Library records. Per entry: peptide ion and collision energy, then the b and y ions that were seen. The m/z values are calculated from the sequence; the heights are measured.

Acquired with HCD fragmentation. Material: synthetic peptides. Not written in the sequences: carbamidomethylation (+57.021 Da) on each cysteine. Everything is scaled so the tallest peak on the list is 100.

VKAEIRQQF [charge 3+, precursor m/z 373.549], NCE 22
166.086=91.2 [y1] 214.629=3.5 [b4^2] 228.171=21.8 [b2] 271.171=3.8 [b5^2] 299.208=5.8 [b3]
349.221=37.8 [b6^2] 413.251=59.2 [b7^2] 428.250=44.0 [b4] 477.280=100.0 [b8^2] 510.285=11.6 [y8^2]
578.305=6.3 [y4]

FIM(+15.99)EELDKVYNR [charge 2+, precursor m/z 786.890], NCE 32
175.119=24.5 [y1] 261.160=53.8 [b2] 289.162=18.7 [y2] 408.195=39.8 [b3] 452.225=58.2 [y3]
454.253=8.6 [y7^2] 518.775=11.3 [y8^2] 537.238=10.5 [b4] 551.294=43.3 [y4] 583.296=13.2 [y9^2]
656.814=100.0 [y10^2] 666.280=12.2 [b5] 679.389=84.0 [y5] 713.356=31.6 [y11^2] 779.364=5.8 [b6]
794.416=62.5 [y6] 894.391=4.5 [b7] 907.500=72.4 [y7] 1036.542=55.7 [y8] 1121.555=5.5 [b9]
1165.585=73.0 [y9] 1312.620=39.0 [y10]

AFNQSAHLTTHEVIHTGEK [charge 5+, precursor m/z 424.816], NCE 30
147.113=91.4 [y1] 219.113=42.0 [b2] 276.155=5.9 [y2] 286.145=25.6 [y5^2] 333.177=37.2 [y3]
350.517=18.0 [y9^3] 434.225=100.0 [y4] 455.577=6.3 [y12^3] 501.263=40.3 [y13^3] 524.943=19.8 [y14^3]
525.272=79.3 [y9^2] 553.953=21.8 [y15^3] 571.283=72.7 [y5] 575.796=19.6 [y10^2] 626.320=33.3 [y11^2]
682.862=39.8 [y12^2] 684.367=66.6 [y6] 751.392=9.0 [y13^2] 783.436=58.8 [y7] 894.455=10.3 [y16^2]
912.479=50.5 [y8] 1150.585=6.6 [y10]

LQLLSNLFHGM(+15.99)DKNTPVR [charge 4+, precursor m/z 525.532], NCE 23
175.119=0.3 [y1] 242.150=34.4 [b2] 355.234=6.5 [b3] 357.716=0.5 [y6^2] 371.240=1.3 [y3]
390.861=0.9 [y10^3] 439.884=0.3 [y11^3] 468.318=0.4 [b4] 472.288=0.5 [y4] 477.578=0.3 [y12^3]
515.593=1.4 [y13^3] 517.258=5.5 [y9^2] 544.603=16.9 [y14^3] 576.963=1.0 [b15^3] 582.298=28.8 [y15^3]
585.788=5.4 [y10^2] 619.993=100.0 [y16^3] 659.322=6.3 [y11^2] 662.679=6.3 [y17^3] 669.393=0.4 [b6]
715.864=1.2 [y12^2] 757.395=0.4 [b13^2] 772.886=2.8 [y13^2] 816.402=21.0 [y14^2] 872.944=4.0 [y15^2]

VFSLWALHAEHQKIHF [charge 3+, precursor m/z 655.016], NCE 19
166.086=2.6 [y1] 247.144=26.4 [b2] 303.145=4.1 [y2] 334.176=9.7 [b3] 405.224=1.4 [y6^2]
447.260=2.7 [b4] 573.794=5.5 [y9^2] 630.336=5.9 [y10^2] 633.340=3.2 [b5] 646.333=22.7 [b11^2]
665.854=18.9 [y11^2] 758.894=42.0 [y12^2] 774.410=1.3 [b13^2] 809.442=1.9 [y6] 815.436=15.1 [y13^2]
858.952=100.0 [y14^2] 932.486=19.6 [y15^2] 1146.580=1.5 [y9]

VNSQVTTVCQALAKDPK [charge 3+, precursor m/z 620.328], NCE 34
147.113=27.8 [y1] 214.119=18.5 [b2] 244.166=100.0 [y2] 301.151=7.8 [b3] 359.193=1.9 [y3]
429.209=4.3 [b4] 487.287=5.0 [y4] 558.325=7.0 [y5] 666.353=5.5 [y12^2] 671.409=4.3 [y6]
715.887=2.3 [y13^2] 742.446=5.3 [y7] 823.433=3.5 [y15^2] 870.504=4.0 [y8] 1030.535=7.6 [y9]
1129.603=2.6 [y10] 1331.699=4.0 [y12]

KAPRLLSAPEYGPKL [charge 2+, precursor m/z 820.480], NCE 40
132.102=2.8 [y1] 200.139=7.5 [b2] 260.197=61.3 [y2] 357.250=69.6 [y3] 414.271=56.5 [y4]
419.269=9.0 [b8^2] 453.293=21.4 [b4] 467.795=14.1 [b9^2] 532.317=15.4 [b10^2] 566.377=7.5 [b5]
577.334=31.8 [y5] 679.461=9.1 [b6] 720.914=5.5 [y13^2] 756.433=10.0 [y14^2] 766.493=8.6 [b7]
803.430=17.1 [y7] 837.531=55.0 [b8] 874.467=5.1 [y8] 934.583=5.7 [b9] 961.499=4.9 [y9]
1063.626=100.0 [b10] 1226.689=13.5 [b11] 1283.711=43.2 [b12]